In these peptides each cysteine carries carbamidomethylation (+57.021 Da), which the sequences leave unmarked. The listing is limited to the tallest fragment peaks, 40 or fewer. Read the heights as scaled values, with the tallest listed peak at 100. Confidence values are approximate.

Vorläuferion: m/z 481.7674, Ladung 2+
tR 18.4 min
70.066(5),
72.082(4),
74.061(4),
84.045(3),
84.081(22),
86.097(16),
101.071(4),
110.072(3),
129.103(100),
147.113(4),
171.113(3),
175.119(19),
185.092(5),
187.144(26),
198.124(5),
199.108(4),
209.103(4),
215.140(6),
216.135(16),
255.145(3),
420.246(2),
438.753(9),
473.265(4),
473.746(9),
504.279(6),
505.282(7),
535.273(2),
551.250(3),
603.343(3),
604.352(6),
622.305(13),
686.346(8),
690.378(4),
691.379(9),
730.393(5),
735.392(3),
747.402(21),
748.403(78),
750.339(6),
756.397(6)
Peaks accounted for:
175.119 → y1 +R
504.279 → y4 +TLD
603.343 → y5 +V
690.378 → y6 +S
747.402 → y7 +G
216.135 → b2 +SK
198.124 → b2-18
199.108 → b2-17
255.145 → b3-18
72.082 → imm V
74.061 → imm T
84.081 → imm K-17
86.097 → imm L/I
Shortlist: {"SKGSVTLDR": 0.99}
Formula: C39H71N13O15; Calculated mass: 961.5193 Da; Explained intensity: 27%; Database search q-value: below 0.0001; Protein: Polyisoprenoid-binding protein (C5615_03450, A0A2S8J2Z0); Precursor neutral mass: 961.520 Da; Residues the ladder does not order: S1-K2, T6-D8

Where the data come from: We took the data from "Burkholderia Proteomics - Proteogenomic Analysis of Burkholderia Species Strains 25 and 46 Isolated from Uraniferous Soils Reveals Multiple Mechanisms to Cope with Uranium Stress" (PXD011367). Biological source: Burkholderia sp. H5.7(2011). Protease used: trypsin. These spectra were measured on Q Exactive.